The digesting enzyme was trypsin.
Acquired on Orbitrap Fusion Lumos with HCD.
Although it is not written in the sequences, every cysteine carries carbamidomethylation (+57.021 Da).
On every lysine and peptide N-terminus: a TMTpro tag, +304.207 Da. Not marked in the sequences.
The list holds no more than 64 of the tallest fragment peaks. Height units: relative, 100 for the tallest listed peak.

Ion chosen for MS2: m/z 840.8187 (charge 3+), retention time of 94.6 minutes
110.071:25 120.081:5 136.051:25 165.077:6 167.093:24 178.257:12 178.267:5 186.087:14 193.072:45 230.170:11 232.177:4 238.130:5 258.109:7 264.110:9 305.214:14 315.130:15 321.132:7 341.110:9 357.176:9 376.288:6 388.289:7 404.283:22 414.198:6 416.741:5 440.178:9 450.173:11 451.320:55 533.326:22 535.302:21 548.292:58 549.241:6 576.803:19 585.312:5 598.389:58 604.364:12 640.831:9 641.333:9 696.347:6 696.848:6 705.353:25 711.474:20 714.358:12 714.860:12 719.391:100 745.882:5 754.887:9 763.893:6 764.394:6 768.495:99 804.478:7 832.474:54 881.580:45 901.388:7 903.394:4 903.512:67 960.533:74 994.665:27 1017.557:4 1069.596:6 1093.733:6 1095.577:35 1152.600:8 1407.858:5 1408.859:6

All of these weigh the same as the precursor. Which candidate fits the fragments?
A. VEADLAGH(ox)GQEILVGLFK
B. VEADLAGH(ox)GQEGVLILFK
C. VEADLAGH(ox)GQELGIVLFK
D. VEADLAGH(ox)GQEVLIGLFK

The answer is D. Matched b and y ions stand at 14 for A, 13 for B, 13 for C and 17 for D.

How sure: 0.90
Identified fragments: immonium H at 110.071, immonium F at 120.081, int. GQ at 186.087, int. QE at 258.109, tag ion at 305.214, int. GQE at 315.130, int. QEV at 357.176, a1 at 376.288, b1 at 404.283, int. GQEV at 414.198, y1 at 451.320, b2 at 533.326, b8-18^2+ at 548.292, b9-18^2+ at 576.803, y2 at 598.389, b3 at 604.364, b10-18^2+ at 640.831, b10-18^2+ isotope at 641.333, b11-18^2+ at 705.353, y3 at 711.474, b11^2+ at 714.358, b11^2+ isotope at 714.860, b4 at 719.391, b12-18^2+ at 754.887, b12^2+ at 763.893, b12^2+ isotope at 764.394, y4 at 768.495, a5 at 804.478, b5 at 832.474, y5 at 881.580, b6 at 903.512, b7 at 960.533, y6 at 994.665, y7 at 1093.733, b8-18 at 1095.577, b9-18 at 1152.600, y10 at 1407.858, y10 isotope at 1408.859